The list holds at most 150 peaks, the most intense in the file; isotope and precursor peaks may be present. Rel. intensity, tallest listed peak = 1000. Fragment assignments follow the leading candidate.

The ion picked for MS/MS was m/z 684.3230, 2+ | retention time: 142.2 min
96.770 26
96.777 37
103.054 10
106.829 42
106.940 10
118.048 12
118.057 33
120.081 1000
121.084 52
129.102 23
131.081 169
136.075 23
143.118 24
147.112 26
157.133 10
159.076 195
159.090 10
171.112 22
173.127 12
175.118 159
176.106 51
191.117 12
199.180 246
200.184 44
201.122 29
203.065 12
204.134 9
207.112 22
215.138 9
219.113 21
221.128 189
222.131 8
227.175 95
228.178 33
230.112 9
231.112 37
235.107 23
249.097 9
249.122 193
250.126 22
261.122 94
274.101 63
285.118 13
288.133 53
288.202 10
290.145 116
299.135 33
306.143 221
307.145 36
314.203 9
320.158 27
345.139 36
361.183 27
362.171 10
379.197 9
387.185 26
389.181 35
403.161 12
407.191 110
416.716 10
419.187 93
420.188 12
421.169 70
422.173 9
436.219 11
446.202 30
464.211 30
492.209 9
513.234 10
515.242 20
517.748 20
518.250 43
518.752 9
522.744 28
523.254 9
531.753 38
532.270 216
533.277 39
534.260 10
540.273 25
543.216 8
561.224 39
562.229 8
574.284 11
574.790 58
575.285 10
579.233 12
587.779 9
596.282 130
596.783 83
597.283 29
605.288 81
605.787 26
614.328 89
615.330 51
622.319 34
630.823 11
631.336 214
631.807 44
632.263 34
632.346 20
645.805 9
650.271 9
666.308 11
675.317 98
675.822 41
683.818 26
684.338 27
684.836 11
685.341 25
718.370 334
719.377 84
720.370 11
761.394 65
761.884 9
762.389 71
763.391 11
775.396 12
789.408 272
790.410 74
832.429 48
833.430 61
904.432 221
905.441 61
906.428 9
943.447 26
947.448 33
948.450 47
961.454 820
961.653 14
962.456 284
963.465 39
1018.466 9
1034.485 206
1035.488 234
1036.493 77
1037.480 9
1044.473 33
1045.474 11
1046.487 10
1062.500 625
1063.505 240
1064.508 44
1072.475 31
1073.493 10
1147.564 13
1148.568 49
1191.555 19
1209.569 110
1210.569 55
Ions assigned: 120.081: Imm-F, 121.084: Imm-F 13C, 131.081: a2, 159.076: b2, 175.118: y1, 191.117: AF-CO internal, 219.113: AF internal, 221.128: FT-CO internal, 222.131: FT-CO internal 13C, 231.112: FT-H2O internal, 249.122: FT internal, 250.126: FT internal 13C, 274.101: TGD internal, 288.133: b3-H2O, 290.145: y2, 306.143: b3, 307.145: b3 13C, 320.158: AFT internal, 345.139: TGDA internal, 379.197: a4, 389.181: b4-H2O, 407.191: b4, 419.187: y3, 420.188: y3 13C, 421.169: FTGD internal, 422.173: FTGD internal 13C, 436.219: a5, 446.202: b5-H2O, 464.211: b5, 515.242: y4-NH3, 522.744: y10-H2O 2+, 531.753: y10 2+, 532.270: y4, 533.277: y4 13C, 561.224: b6-H2O, 562.229: b6-H2O 13C, 579.233: b6, 596.282: y11-H2O 2+, 596.783: y11-H2O 2+ 13C, 597.283: y11-H2O 2+ 13C2, 605.288: y11 2+, 605.787: y11 2+ 13C, 631.336: y5, 631.807: y12-H2O 2+, 632.263: b7-H2O, 650.271: b7, 675.317: p-H2O 2+, 675.822: p-H2O 2+ 13C, 718.370: y6, 719.377: y6 13C, 789.408: y7, 790.410: y7 13C, 904.432: y8, 905.441: y8 13C, 943.447: y9-H2O, 961.454: y9, 962.456: y9 13C, 963.465: y9 13C2, 1062.500: y10, 1063.505: y10 13C, 1064.508: y10 13C2, 1191.555: y11-H2O, 1209.569: y11, 1210.569: y11 13C
Call: SAFTGDASVLEDR (prob. 0.99)
Modifications: none
Formula: C57H90N16O23
Calculated monoisotopic mass: 1366.6365 Da
Matched intensity: 73%
Cleavages seen: 11 of 12
Order taken from the database: S1-A2

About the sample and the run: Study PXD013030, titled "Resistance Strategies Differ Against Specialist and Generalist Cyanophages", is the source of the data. Sample conditions: organism: Synechococcus; treatment: cyanophage infection. Cleaved with trypsin. Note that the data were acquired on Q Exactive with HCD fragmentation.